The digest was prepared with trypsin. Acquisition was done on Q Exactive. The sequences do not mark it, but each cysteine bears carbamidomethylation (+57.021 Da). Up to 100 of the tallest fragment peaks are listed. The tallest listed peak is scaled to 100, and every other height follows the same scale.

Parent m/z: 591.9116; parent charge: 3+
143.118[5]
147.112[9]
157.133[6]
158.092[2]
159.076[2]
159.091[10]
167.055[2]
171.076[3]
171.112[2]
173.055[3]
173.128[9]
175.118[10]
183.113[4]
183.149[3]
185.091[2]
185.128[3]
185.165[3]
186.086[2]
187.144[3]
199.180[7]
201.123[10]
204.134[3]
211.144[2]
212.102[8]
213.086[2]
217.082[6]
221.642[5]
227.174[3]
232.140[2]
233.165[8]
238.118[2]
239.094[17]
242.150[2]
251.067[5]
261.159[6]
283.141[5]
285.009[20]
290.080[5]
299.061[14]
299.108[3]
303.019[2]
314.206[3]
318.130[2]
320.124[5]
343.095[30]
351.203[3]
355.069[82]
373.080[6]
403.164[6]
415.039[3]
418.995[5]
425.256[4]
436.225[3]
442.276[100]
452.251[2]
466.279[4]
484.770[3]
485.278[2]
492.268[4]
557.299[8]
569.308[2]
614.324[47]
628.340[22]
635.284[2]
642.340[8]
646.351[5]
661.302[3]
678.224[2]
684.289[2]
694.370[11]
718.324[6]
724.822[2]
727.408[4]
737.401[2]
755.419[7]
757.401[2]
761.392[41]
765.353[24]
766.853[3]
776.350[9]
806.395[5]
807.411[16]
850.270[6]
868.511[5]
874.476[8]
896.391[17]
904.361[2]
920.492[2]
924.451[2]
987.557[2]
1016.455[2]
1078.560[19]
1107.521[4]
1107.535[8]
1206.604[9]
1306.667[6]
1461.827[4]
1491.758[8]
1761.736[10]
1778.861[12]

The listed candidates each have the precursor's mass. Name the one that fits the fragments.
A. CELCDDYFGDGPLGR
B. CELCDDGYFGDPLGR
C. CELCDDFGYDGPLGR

B: CELCDDGYFGDPLGR.

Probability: 99%
Assignments:
  175.118 y1
  232.140 y2
  442.276 y4
  221.642 y4++
  557.299 y5
  614.324 y6
  761.392 y7
  924.451 y8
  290.080 b2
  403.164 b3
  678.224 b5
  850.270 b7
  158.092 y1-NH3
  320.124 internal-FGD